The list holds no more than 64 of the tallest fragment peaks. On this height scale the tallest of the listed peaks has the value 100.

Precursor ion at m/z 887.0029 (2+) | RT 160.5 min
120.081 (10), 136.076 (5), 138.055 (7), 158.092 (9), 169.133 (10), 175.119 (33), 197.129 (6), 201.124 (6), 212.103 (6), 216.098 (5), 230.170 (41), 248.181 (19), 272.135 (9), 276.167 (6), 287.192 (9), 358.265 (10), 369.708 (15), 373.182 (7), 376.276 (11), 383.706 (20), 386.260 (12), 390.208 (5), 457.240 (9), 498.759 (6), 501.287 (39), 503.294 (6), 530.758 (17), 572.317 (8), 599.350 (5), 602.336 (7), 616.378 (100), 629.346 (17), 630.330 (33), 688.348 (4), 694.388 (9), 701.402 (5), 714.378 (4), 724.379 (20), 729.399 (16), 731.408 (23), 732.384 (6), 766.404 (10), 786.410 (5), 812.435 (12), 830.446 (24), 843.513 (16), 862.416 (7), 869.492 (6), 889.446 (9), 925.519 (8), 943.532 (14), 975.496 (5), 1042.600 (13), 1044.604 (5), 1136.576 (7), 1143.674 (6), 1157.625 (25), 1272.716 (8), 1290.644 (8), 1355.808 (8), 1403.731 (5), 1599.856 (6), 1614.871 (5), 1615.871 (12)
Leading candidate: [TMT6plex]-GVDEVTIVN[Deamidated]ILTNR
Confidence: almost certain
Molecular formula: C74[13C]4H134N19[15N]O26 | Calculated mass: 1771.9883 Da | Precursor error: +1.7 ppm | Share of listed intensity explained: 61% | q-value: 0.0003 | Organism: Homo sapiens | Order not fixed by the main ion series: T12-N13
Fragment assignments: 158.092 y1-NH3+, 175.119 y1+, 201.124 internal VT, 216.098 internal TN, 230.170 whole tag, 272.135 y2-NH3+, 287.192 b1+, 358.265 a2+, 373.182 y3-NH3+, 386.260 b2+, 390.208 y3+, 501.287 b3+, 503.294 y4+, 599.350 y5-NH3+, 602.336 a4+, 616.378 y5+, 630.330 b4+, 701.402 a5+, 714.378 y6-NH3+, 729.399 b5+, 731.408 y6+, 812.435 b6-H2O+, 830.446 b6+, 925.519 b7-H2O+, 943.532 b7+, 1042.600 b8+, 1044.604 y9+, 1143.674 y10+, 1157.625 b9+, 1272.716 y11+

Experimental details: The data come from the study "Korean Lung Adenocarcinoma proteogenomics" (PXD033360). The analysed material came from Homo sapiens. Recorded for this sample: material: lung tissue; clinical group: never-smoker lung adenocarcinoma without EGFR or ALK alteration; extract: tryptic peptides, high-pH reversed-phase fraction, global proteome; fraction: 7. The digest was prepared with trypsin. Measured on Q Exactive (HCD).